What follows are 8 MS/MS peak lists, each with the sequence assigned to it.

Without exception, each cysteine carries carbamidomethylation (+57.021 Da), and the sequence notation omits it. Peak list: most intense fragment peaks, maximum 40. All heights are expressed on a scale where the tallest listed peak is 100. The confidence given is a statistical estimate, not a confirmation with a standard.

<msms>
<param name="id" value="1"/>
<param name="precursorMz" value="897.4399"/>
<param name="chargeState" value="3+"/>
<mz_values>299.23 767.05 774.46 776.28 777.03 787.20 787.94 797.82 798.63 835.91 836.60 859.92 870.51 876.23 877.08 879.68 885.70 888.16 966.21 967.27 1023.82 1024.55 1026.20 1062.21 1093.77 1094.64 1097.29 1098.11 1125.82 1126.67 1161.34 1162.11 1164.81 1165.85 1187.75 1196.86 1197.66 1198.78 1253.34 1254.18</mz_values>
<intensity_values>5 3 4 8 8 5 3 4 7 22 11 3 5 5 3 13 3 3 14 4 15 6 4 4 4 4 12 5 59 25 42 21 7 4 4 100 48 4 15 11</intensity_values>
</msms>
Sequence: NAIAAGFDGVEIHGAHGYLLDQFM[+15.9949]K
How sure: probable
Modified residues: oxidation on M24
Chemical formula: C121H180N32O36S
What each peak is:
y22(2+) 1196.86
y20(2+) or b22(2+) 1125.82
y21(2+) 1161.34
y23(3+) 835.91
y23(2+) 1253.34
y18(2+) 1023.82
y17(2+) 966.21
y19(2+) 1097.29
b3 299.23
y21(3+) 774.46
y22-18(2+) 1187.75
y13(2+) 767.05
y15(2+) 888.16

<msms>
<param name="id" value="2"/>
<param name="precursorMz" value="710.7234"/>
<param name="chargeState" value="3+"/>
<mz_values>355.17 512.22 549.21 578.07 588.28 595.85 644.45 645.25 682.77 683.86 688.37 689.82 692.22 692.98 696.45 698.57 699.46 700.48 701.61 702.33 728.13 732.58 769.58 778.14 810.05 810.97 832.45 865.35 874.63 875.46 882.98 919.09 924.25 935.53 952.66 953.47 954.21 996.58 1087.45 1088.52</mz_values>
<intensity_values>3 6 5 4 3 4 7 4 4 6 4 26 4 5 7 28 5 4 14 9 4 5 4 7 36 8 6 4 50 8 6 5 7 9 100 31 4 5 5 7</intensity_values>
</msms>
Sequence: LIGVEPTESNILSGGKPGPHK
How sure: probable
Modified residues: none
Chemical formula: C94H156N26O30
What each peak is:
y19(2+) 952.66
y17(2+) 874.63
y16(2+) 810.05
b5 512.22

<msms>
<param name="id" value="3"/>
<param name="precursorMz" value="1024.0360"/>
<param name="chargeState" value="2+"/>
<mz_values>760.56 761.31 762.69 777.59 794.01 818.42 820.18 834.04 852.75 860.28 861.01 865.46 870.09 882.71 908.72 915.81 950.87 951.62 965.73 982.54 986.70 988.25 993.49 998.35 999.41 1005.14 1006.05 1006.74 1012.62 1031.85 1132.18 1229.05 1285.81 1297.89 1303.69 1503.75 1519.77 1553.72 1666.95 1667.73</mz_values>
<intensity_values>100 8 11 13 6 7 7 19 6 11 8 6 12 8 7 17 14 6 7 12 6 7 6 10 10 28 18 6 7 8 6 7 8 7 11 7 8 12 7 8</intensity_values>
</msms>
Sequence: ALVEDPHFRPYVELYAK
How sure: secure
Modified residues: none
Chemical formula: C97H143N23O26
What each peak is:
y12(2+) 760.56
b14(2+) 834.04
b15(2+) 915.81
b13(2+) 777.59
y8 982.54
b13 1553.72
b7 762.69
y12 1519.77
y10 1285.81
y14(2+) 882.71
b14 1666.95

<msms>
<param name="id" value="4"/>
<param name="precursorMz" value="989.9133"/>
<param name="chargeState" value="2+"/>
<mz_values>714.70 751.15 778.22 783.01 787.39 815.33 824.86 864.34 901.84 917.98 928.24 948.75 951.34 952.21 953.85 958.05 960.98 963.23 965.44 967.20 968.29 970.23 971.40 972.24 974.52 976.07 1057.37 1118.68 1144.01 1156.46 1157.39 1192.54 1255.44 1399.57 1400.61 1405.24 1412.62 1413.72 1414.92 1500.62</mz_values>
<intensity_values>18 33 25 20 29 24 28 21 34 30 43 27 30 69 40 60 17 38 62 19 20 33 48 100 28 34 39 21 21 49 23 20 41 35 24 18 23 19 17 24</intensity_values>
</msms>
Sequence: AMEFTGSVVENM[+15.9949]TM[+15.9949]EDR
How sure: probable
Modified residues: oxidation on M12 and oxidation on M14
Chemical formula: C79H127N21O32S3
What each peak is:
y9 1156.46
y7 928.24
y10 1255.44
y8 1057.37
y12 1399.57
y13(2+) 751.15
y14-18(2+) 815.33
y13 1500.62
y12 13C 1400.61
y9 13C 1157.39

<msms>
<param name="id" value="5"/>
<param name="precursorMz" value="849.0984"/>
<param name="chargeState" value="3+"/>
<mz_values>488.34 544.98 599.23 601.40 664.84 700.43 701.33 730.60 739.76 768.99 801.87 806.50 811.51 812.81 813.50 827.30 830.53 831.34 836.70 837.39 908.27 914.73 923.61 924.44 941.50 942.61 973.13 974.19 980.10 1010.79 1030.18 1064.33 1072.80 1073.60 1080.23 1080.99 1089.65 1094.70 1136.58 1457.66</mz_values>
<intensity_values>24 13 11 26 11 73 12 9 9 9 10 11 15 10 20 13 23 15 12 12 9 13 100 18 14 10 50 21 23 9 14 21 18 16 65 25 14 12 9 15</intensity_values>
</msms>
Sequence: DGTLPDPSSTDNQEFQIVLSIIR
How sure: probable
Modified residues: none
Chemical formula: C110H177N29O40
What each peak is:
b17(2+) 923.61
y6 700.43
y19(2+) 1080.23
b18(2+) 973.13
y5 601.40
y4 488.34
y7 813.50
b14 1457.66
y8 941.50
y9(2+) 544.98
y6 13C 701.33
b6 599.23
y8 13C 942.61
y20(2+) 1136.58
y12(2+) 730.60

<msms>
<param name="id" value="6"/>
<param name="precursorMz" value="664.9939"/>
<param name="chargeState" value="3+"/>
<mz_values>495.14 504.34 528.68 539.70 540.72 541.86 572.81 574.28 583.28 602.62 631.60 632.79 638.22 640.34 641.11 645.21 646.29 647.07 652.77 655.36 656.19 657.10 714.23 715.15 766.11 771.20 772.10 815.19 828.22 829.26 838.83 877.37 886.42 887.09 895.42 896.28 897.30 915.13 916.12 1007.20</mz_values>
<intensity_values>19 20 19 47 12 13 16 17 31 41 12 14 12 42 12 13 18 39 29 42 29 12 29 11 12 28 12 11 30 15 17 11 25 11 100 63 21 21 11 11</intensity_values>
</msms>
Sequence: RGDESTFTIASGGGPQDIGK
How sure: probable
Modified residues: none
Chemical formula: C83H133N25O32
What each peak is:
b18(2+) 895.42
b10(2+) 539.70
b13(2+) 640.34
b12-18(2+) 602.62
b11(2+) 583.28
y9 828.22
y7 714.23
y8 771.20
b18-18(2+) 886.42
b9(2+) 504.34
b11-18(2+) 574.28
b17(2+) 838.83
y9 13C 829.26
y8 13C 772.10
y7 13C 715.15

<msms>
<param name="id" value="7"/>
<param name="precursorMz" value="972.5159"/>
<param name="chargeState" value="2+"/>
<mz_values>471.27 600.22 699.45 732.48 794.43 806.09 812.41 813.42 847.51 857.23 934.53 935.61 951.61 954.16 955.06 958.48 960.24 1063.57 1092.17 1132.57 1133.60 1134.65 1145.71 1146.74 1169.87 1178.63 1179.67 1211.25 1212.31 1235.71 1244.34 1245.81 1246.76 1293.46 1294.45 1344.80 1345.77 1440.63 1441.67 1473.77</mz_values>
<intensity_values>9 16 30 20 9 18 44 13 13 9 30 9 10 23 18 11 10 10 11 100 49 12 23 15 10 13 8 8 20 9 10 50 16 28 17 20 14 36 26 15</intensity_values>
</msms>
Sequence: SFVHEVLPTIEEFLQR
How sure: probable
Modified residues: none
Chemical formula: C90H138N22O26
What each peak is:
y9 1132.57
y10 1245.81
y9 13C 1133.60
b7 812.41
y7 934.53
b6 699.45
y11 1344.80
y13(2+) 806.09
y10 13C 1246.76
b5 600.22
y12 1473.77
y11 13C 1345.77
b7 13C 813.42
y7 13C 935.61
b4 471.27
b7-18 794.43

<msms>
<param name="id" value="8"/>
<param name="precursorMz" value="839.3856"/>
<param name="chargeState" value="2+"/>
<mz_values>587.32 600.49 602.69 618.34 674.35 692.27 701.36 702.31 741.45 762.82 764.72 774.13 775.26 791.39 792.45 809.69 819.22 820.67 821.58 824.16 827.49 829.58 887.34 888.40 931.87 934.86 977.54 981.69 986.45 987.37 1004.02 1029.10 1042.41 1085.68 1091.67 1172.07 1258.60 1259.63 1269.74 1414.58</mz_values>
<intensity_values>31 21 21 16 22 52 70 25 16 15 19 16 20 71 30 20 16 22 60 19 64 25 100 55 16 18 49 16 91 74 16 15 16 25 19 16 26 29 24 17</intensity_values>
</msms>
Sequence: DGFSDAVVWNPWER
How sure: probable
Modified residues: none
Chemical formula: C77H104N20O23
What each peak is:
y6 887.34
y7 986.45
b8 791.39
y5 701.36
y6 13C 888.40
b7 692.27
b9 977.54
y4 587.32
b8 13C 792.45
y5 13C 702.31
y8 1085.68
b7-18 674.35
b10 1091.67

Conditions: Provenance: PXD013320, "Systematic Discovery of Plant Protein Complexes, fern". Sample organism: Ceratopteris richardii. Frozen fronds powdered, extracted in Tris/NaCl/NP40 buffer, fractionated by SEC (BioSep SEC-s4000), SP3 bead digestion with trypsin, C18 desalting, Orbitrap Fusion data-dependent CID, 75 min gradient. Proteins were digested with trypsin. Acquisition was done on Orbitrap Fusion. Expect fragment mass errors of up to 0.5 m/z.